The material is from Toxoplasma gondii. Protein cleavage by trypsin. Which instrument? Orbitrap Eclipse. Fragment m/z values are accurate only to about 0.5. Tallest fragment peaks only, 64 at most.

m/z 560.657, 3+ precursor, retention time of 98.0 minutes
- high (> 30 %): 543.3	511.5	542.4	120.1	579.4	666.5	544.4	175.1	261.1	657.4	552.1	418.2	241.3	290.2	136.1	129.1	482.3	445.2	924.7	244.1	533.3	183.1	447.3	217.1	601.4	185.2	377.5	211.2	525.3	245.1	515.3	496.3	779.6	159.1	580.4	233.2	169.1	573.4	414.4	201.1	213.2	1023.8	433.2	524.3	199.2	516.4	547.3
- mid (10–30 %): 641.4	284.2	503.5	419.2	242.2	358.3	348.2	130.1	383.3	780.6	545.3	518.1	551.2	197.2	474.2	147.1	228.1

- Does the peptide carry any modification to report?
  Yes, the peptide bears oxidation on M1.

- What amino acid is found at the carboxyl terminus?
  Arginine, i.e. R.

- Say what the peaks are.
  120.1: immonium F, 175.1: y1, 233.2: a2, 261.1: b2, 348.2: b3, 445.2: b4, 482.3: y4, 503.5: y9-H2O++, 551.2: b10++, 579.4: y5, 580.4: y5 isotope, 657.4: b6, 666.5: y6, 779.6: y7

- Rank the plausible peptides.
  * M[Oxidation]LSPVIPFLSPPPIR [secure, 99%]

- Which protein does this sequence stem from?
  Uncharacterized protein (TGME49_225860, S8GF67), residues 244 to 258.

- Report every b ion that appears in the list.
  b2, b3, b4, b6 and b10.